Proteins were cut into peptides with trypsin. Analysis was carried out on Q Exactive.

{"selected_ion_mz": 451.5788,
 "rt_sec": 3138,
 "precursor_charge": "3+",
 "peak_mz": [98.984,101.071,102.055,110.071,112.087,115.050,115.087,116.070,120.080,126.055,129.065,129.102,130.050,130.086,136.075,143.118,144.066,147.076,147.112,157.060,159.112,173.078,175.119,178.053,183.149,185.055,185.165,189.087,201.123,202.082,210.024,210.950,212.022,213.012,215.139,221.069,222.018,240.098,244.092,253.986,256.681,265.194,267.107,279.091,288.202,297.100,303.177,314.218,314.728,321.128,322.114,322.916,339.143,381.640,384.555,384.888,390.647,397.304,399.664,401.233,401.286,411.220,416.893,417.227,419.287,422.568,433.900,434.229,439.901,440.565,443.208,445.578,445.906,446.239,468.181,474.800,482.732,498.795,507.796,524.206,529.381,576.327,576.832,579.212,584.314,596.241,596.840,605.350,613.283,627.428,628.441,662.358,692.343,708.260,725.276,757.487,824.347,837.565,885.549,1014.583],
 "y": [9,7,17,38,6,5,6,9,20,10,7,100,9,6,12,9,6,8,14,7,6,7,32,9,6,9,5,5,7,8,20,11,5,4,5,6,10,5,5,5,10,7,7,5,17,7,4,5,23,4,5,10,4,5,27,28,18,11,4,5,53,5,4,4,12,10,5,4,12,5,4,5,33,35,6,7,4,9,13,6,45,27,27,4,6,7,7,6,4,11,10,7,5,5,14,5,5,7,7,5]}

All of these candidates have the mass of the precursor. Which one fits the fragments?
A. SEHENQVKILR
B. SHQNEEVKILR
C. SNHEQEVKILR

Candidate C: SNHEQEVKILR. Number of matched b and y ions: 9 for A, 11 for B and 18 for C.

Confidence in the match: strong
Explained peaks: 175.119 = y1 | 288.202 = y2 | 401.286 = y3 | 529.381 = y4 | 265.194 = y4^2+ | 628.441 = y5 | 314.728 = y5^2+ | 757.487 = y6 | 885.549 = y7 | 1014.583 = y8 | 507.796 = y8^2+ | 576.327 = y9^2+ | 384.555 = y9^3+ | 422.568 = y10^3+ | 202.082 = b2 | 339.143 = b3 | 468.181 = b4 | 596.241 = b5 | 725.276 = b6 | 824.347 = b7 | 256.681 = y4-NH3^2+ | 498.795 = y8-H2O^2+ | 185.055 = b2-NH3 | 321.128 = b3-H2O | 322.114 = b3-NH3 | 579.212 = b5-NH3 | 708.260 = b6-NH3 | 445.578 = precursor-H2O^3+ | 445.906 = precursor-NH3^3+ | 524.206 = internal HEQE | 101.071 = immonium Q | 102.055 = immonium E | 110.071 = immonium H | 112.087 = immonium R-NH3 | 384.888 = y9^3+ isotope | 446.239 = precursor-NH3^3+ isotope | 576.832 = y9^2+ isotope